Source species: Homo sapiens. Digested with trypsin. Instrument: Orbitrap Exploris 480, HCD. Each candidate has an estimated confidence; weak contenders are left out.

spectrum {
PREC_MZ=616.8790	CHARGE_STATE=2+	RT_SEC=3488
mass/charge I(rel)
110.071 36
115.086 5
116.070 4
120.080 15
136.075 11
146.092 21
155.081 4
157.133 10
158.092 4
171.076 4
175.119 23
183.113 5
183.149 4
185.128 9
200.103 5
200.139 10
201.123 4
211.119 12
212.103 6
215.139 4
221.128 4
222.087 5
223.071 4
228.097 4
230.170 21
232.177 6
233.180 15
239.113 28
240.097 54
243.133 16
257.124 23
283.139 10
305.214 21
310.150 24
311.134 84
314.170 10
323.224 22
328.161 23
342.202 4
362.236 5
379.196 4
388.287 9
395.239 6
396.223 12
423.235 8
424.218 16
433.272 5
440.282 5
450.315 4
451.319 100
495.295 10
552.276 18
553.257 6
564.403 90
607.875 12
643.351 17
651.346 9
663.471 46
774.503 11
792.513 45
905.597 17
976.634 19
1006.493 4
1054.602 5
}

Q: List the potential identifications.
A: QQALEVIK[TMTpro]
Posterior probability: 99%

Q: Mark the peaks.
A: internal AL-CO (157.133), internal AL (185.128), internal QA (200.103), internal LE-CO (215.139), b2-H2O+ (239.113), b2-NH3+ (240.097), internal LE (243.133), b2+ (257.124), cleaved tag (305.214), b3-H2O+ (310.150), b3-NH3+ (311.134), internal ALE (314.170), b3+ (328.161), internal LEV (342.202), b4-H2O+ (423.235), b4-NH3+ (424.218), y1+ (451.319), b5-H2O+ (552.276), b5-NH3+ (553.257), y2+ (564.403), prec-H2O++ (607.875), b6-H2O+ (651.346), y3+ (663.471), y4-H2O+ (774.503), y4+ (792.513), y5+ (905.597), y6+ (976.634)